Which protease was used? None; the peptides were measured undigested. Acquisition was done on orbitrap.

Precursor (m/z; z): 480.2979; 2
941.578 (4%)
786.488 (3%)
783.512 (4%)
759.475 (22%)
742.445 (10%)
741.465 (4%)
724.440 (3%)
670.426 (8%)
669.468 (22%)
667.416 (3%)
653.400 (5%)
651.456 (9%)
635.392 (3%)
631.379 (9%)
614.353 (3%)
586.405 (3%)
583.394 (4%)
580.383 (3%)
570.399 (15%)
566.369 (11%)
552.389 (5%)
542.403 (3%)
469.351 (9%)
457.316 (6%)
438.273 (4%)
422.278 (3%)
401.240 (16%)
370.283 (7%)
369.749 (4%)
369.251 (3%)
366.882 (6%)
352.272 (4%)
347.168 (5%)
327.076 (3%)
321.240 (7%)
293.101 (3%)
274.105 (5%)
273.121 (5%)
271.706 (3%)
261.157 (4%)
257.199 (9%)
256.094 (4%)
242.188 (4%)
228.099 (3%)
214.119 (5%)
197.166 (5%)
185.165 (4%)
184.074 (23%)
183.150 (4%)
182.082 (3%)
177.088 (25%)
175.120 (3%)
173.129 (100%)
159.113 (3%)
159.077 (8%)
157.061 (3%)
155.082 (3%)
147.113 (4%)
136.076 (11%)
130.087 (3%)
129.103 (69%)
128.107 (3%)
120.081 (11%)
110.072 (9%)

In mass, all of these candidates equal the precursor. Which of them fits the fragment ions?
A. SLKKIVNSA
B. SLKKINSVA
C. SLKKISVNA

A fits best. Counting the matched b and y ions gives 7 for A, 4 for B and 4 for C.

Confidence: 99%
Peak annotations: a2+ (173.129), y2+ (177.088), y7+ (759.475), b6+ (669.468), b5+ (570.399), y7-NH3+ (742.445), int. KK (257.199), int. KKIV (469.351), b6-H2O+ (651.456), y6+ (631.379), y2-H2O+ (159.077), int. LKK (370.283), b4+ (457.316), y3-NH3+ (274.105), b5-H2O+ (552.389), y3-H2O+ (273.121), int. VN (214.119), y7-H2O+ (741.465), int. LK (242.188), b7+ (783.512), y6-NH3+ (614.353), a5+ (542.403)